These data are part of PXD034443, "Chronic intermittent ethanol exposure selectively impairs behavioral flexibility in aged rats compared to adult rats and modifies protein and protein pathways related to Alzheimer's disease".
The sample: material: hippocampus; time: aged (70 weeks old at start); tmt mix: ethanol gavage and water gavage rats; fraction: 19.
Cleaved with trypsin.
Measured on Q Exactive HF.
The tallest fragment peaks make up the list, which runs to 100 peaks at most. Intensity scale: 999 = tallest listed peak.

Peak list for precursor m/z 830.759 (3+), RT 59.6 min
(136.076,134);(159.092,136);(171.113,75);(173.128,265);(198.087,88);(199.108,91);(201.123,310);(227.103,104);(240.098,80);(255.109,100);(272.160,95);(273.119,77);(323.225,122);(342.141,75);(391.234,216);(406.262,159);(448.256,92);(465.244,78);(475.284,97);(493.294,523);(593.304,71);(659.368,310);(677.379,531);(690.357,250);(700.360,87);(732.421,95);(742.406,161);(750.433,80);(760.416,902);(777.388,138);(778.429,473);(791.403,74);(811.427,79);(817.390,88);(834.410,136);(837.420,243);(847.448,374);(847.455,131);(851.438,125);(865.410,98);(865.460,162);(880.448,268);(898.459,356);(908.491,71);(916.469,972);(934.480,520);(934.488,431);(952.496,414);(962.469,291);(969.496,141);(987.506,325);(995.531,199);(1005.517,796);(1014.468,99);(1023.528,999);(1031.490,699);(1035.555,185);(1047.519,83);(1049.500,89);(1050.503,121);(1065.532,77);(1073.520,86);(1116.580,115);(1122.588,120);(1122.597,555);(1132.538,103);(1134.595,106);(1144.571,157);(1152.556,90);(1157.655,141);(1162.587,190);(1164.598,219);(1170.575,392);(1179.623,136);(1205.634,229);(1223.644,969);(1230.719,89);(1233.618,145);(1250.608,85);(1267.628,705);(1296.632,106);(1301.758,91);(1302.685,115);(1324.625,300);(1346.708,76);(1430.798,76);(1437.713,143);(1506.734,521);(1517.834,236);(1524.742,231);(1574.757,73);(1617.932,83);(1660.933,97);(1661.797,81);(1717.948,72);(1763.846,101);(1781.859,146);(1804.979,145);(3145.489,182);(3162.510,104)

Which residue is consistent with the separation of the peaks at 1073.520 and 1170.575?
Taking the difference yields 97.055, in agreement with proline (P), residue mass 97.053.

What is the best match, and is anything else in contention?
(+304.21)-TSPSTSSAVTPPPVGNQSGQSIS
How sure: 0.99
Alternatives: -

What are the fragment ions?
1073.520 y11; 1170.575 y12; 1267.628 y13; 406.262 b1; 493.294 b2; 677.379 b4; 778.429 b5; 865.460 b6; 952.496 b7; 1023.528 b8; 1122.597 b9; 1223.644 b10; 201.123 y2-H2O; 1152.556 y12-H2O; 1250.608 y13-NH3; 475.284 b2-H2O; 659.368 b4-H2O; 760.416 b5-H2O; 847.448 b6-H2O; 934.480 b7-H2O; 1005.517 b8-H2O; 1205.634 b10-H2O; 1302.685 b11-H2O; 750.433 a5; 995.531 a8; 171.113 internal AV; 199.108 internal TP; 255.109 internal QSG-H2O; 272.160 internal AVT; 273.119 internal QSG; 391.234 internal PPPV; 448.256 internal PPPVG; 465.244 internal PPVGN; 593.304 internal PPVGNQ

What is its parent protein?
Isoform XA of Plasma membrane calcium-transporting ATPase 4 (Atp2b4, Q64542-2), residues 1147 to 1169.

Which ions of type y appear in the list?
y11, y12 and y13.

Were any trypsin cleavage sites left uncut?
Missed cleavages: none.

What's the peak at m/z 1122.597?
m/z 1122.597 is b9: the first 9 residues (TSPSTSSAV), charge 1+.